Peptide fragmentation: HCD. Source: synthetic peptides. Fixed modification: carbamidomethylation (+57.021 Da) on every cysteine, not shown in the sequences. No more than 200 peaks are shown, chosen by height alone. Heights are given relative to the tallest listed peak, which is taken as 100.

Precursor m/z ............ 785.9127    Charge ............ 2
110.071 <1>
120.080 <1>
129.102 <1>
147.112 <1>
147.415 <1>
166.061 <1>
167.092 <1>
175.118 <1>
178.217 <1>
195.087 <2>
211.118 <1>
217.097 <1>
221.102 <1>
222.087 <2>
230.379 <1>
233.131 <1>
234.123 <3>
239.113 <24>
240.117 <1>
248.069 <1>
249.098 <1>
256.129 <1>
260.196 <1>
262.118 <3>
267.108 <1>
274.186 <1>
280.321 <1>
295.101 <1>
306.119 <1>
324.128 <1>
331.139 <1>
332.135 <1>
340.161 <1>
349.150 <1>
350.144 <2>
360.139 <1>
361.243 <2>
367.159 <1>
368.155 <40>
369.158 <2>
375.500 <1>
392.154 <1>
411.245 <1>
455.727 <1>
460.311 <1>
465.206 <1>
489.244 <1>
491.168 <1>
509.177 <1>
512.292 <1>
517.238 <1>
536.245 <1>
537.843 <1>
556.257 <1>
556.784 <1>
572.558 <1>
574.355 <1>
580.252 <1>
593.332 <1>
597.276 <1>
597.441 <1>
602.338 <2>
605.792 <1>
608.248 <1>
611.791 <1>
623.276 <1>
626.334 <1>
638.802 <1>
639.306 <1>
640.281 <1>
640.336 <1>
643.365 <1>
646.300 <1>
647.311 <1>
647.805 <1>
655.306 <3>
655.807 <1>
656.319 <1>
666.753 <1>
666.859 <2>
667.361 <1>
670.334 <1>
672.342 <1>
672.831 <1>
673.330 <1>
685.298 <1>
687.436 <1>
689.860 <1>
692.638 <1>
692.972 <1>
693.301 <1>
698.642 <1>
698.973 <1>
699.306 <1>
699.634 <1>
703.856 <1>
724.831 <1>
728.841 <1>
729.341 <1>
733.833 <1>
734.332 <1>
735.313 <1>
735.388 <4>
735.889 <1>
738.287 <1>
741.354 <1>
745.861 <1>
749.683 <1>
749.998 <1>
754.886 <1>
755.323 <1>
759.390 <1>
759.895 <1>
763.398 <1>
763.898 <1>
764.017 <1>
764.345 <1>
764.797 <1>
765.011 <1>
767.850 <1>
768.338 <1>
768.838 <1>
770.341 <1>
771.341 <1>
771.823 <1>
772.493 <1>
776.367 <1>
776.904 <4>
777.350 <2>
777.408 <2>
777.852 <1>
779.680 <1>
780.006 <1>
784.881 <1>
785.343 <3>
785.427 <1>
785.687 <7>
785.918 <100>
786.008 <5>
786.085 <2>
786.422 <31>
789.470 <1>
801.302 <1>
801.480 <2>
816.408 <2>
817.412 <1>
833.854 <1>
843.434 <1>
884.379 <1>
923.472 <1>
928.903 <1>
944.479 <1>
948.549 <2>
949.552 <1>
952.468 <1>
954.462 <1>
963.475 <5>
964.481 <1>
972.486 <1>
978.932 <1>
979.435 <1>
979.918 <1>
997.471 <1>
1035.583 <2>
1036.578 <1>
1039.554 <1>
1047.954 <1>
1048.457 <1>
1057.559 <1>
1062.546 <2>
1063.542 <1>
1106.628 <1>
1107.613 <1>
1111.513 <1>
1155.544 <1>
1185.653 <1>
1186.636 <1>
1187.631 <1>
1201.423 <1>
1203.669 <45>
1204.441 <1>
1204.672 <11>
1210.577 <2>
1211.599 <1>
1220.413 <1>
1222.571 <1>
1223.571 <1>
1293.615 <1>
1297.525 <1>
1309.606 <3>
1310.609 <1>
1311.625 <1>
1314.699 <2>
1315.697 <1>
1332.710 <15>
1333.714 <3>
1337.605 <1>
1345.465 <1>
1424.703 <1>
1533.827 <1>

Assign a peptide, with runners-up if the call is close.
THEPASFNLNVTLK
Est. probability: 0.99
Close rivals: n/a

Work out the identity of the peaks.
immonium H (110.07) | immonium F (120.08) | y1-H2O+ (129.10) | y1+ (147.11) | a2+ (211.12) | b2-H2O+ (221.10) | internal-FN-CO (234.12) | b2+ (239.11) | b2+ isotope (240.12) | internal-HE-H2O (249.10) | internal-PAS (256.13) | y2+ (260.20) | internal-FN (262.12) | internal-HE (267.11) | internal-SFN-H2O (331.14) | a3+ (340.16) | internal-SFN (349.15) | b3-H2O+ (350.14) | y3+ (361.24) | b3+ (368.16) | b3+ isotope (369.16) | y4+ (460.31) | b4+ (465.21) | internal-FNLN (489.24) | internal-PASFN (517.24) | b5+ (536.25) | b10++ (556.26) | y5+ (574.36) | y11-H2O++ (593.33) | b11-NH3++ (597.28) | y11++ (602.34) | b11++ (605.79) | b6+ (623.28) | b12-H2O++ (647.31) | b12-NH3++ (647.81) | b12++ (656.32) | y12++ (666.86) | y12++ isotope (667.36) | y6+ (687.44) | b13-H2O++ (703.86) | y13++ (735.39) | y13++ isotope (735.89) | b7+ (770.34) | b7+ isotope (771.34) | prec-H2O++ (776.90) | prec-H2O++ isotope (777.41) | y7+ (801.48) | b8+ (884.38) | y8+ (948.55) | y8+ isotope (949.55) | b9+ (997.47) | y9+ (1035.58) | y9+ isotope (1036.58) | b10+ (1111.51) | y11-H2O+ (1185.65) | y11-NH3+ (1186.64) | y11-NH3+ isotope (1187.63) | y11+ (1203.67) | y11+ isotope (1204.67) | b11+ (1210.58) | b12-H2O+ (1293.62) | y12-H2O+ (1314.70) | y12-H2O+ isotope (1315.70) | y12+ (1332.71) | y12+ isotope (1333.71) | b13+ (1424.70)

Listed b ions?
b2, b3, b4, b5, b6, b7, b8, b9, b10, b11, b12 and b13.

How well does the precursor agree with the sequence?
Taking 785.9148 as the calculated m/z, the error equals -2.7 ppm.